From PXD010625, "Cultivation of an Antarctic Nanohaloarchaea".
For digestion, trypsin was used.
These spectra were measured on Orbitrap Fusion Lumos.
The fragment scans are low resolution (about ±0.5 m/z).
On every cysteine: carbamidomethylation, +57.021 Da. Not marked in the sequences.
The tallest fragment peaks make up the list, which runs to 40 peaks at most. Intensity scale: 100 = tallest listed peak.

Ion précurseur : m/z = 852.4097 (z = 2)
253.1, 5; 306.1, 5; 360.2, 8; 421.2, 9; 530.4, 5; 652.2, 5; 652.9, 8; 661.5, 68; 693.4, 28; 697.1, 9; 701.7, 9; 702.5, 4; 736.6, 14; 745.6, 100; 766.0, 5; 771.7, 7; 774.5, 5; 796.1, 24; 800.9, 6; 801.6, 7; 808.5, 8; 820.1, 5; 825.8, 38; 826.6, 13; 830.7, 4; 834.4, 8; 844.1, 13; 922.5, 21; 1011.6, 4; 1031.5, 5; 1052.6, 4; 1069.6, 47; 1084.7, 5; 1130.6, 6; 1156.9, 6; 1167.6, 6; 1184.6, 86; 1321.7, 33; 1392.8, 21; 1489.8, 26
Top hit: ITPAHDFNDYAVGQR (confidence 99%)
Modifications: none
Elemental formula: C75H110N22O24
Monoisotopic mass: 1702.8063 Da
Explained intensity: 76%
Bonds covered: 12 of 14
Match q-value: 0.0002
Order taken from the database: A11-V12, Q14-R15
Identified fragments: 360.2 y3 | 530.4 y5 | 661.5 y11 2+ | 693.4 y6 | 697.1 y12 2+ | 701.7 b13 2+ | 736.6 y13-H2O 2+ | 745.6 y13 2+ | 796.1 y14 2+ | 808.5 y7 | 922.5 y8 | 1011.6 b9 | 1052.6 y9-NH3 | 1069.6 y9 | 1167.6 y10-NH3 | 1184.6 y10 | 1321.7 y11 | 1392.8 y12 | 1489.8 y13